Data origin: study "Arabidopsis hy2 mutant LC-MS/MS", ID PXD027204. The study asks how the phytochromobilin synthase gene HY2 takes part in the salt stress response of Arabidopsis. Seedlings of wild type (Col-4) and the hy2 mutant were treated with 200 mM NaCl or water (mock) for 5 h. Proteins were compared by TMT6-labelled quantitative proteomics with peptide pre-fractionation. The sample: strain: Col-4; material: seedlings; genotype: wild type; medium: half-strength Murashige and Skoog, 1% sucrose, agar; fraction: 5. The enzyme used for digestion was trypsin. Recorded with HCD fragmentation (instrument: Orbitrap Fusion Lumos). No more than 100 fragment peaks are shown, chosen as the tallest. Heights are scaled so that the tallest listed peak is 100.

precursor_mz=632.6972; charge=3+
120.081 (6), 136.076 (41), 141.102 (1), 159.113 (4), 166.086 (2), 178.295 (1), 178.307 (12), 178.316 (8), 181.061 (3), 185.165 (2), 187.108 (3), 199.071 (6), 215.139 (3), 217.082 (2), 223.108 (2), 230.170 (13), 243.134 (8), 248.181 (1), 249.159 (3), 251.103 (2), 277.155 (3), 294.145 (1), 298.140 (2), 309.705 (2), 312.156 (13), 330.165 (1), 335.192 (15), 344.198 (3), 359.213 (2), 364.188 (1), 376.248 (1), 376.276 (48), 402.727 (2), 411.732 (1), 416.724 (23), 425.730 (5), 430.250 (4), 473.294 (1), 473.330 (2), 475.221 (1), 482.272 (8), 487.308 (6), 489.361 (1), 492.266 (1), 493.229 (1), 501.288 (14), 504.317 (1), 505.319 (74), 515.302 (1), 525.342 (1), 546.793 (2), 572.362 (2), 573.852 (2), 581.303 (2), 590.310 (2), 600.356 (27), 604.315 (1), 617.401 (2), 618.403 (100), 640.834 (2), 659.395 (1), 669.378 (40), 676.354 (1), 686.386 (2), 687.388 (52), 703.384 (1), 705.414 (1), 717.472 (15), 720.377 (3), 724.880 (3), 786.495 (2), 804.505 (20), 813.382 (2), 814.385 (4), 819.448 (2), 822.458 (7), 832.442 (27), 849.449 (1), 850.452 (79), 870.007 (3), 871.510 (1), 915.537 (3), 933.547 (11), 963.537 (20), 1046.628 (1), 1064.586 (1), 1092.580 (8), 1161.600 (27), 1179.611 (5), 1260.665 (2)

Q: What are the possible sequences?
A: [TMT6plex]-EAAVSYLESVIEK[TMT6plex]
Est. probability: 99%

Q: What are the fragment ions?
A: 136.08 imm(Y); 159.11 internal VS-CO; 187.11 internal VS; 199.07 internal ES-H2O; 215.14 internal LE-CO; 217.08 internal ES; 223.11 internal SY-CO; 230.17 tag ion; 243.13 internal LE; 249.16 internal YL-CO; 251.10 internal SY; 277.16 internal YL; 309.71 y3(2+); 312.16 internal LES-H2O; 330.17 internal LES; 359.21 b1; 364.19 internal SYL; 376.28 y1; 430.25 b2; 473.29 a3; 487.31 y2-H2O; 493.23 internal SYLE; 501.29 b3; 505.32 y2; 515.30 y7-NH3(2+); 572.36 a4; 600.36 b4; 618.40 y3; 659.40 a5; 669.38 b5-H2O; 687.39 b5; 717.47 y4; 786.50 y5-H2O; 804.51 y5; 822.46 a6; 832.44 b6-H2O; 850.45 b6; 915.54 y6-H2O; 933.55 y6; 963.54 b7; 1046.63 y7; 1064.59 a8; 1092.58 b8; 1161.60 b9-H2O; 1179.61 b9; 1260.67 b10-H2O

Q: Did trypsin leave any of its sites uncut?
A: No missed cleavages.

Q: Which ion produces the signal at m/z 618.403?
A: The signal at m/z 618.403 is annotated y3: the last 3 residues (IEK), charge 1+.